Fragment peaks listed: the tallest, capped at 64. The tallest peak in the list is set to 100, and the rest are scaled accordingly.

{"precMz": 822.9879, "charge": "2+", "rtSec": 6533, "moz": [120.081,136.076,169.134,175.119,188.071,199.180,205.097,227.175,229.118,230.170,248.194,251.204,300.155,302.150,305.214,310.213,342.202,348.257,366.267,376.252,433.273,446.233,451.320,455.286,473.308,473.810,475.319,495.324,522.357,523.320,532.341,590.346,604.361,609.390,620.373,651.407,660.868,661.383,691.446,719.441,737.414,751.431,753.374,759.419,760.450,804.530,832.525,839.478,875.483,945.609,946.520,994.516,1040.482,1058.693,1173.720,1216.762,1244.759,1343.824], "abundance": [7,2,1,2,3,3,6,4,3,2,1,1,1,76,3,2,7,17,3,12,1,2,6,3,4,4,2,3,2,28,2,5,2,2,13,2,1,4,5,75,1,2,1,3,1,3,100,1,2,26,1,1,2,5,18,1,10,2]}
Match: (+304.21)-AFPVLLLDAVPW
Estimated confidence: 99%
Molecular formula: C76[13C]7H126N14[15N]2O18
Error: +0.1 ppm
Cleavages seen: 11 of 11
Protein: Phosphatidylinositol glycan anchor biosynthesis, class T (Pigt, A0A8I6GIH3)
Termini: one end was not made by the enzyme
Residues the ladder does not order: none
Matched peaks: 120.081 Imm-F, 199.180 internal LL-CO, 205.097 y1, 227.175 internal LL, 229.118 internal LD, 300.155 internal LDA, 302.150 y2, 305.214 tag ion, 310.213 internal PVL, 342.202 internal LLD, 348.257 a1, 376.252 b1, 455.286 internal LLLD, 495.324 a2, 523.320 b2, 620.373 b3, 651.407 internal PVLLLD, 691.446 a4, 719.441 b4, 804.530 a5, 832.525 b5, 945.609 b6, 1058.693 b7, 1173.720 b8, 1216.762 a9, 1244.759 b9, 1343.824 b10

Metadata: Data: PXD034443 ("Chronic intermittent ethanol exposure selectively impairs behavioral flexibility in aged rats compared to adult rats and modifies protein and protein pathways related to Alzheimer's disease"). Organism: Rattus norvegicus. Recorded for this sample: material: hippocampus; time: young adult (8 weeks old at start); tmt mix: ethanol gavage and water gavage rats; fraction: 19. Protease for the digest: trypsin. MS/MS acquired on Q Exactive HF.